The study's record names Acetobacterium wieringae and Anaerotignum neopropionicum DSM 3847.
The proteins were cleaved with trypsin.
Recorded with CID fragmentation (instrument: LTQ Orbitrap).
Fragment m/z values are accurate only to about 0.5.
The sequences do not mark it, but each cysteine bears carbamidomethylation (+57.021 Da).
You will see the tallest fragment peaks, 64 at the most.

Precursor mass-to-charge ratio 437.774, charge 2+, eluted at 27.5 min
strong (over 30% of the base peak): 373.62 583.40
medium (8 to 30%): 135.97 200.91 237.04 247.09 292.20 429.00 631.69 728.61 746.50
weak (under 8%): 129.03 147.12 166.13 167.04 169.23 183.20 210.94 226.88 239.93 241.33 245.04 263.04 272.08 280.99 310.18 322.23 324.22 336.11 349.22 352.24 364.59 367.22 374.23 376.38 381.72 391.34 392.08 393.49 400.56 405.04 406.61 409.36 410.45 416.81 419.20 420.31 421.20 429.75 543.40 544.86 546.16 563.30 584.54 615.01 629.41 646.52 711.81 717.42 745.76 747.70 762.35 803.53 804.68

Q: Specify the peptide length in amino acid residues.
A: A total of 8 residues.

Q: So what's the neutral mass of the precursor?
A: By the relation M = (m/z − 1.00728) × 2, M is 873.533 Da.

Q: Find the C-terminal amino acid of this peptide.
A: The residue is lysine (K).

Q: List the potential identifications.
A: AGYPIILK
ID confidence: very high

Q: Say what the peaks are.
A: 583.40 = y5; 373.62 = y6++; 292.20 = b3; 746.50 = y6; 135.97 = immonium Y; 429.00 = prec-H2O++; 747.70 = y6 isotope; 147.12 = y1; 803.53 = y7; 584.54 = y5 isotope; 804.68 = y7 isotope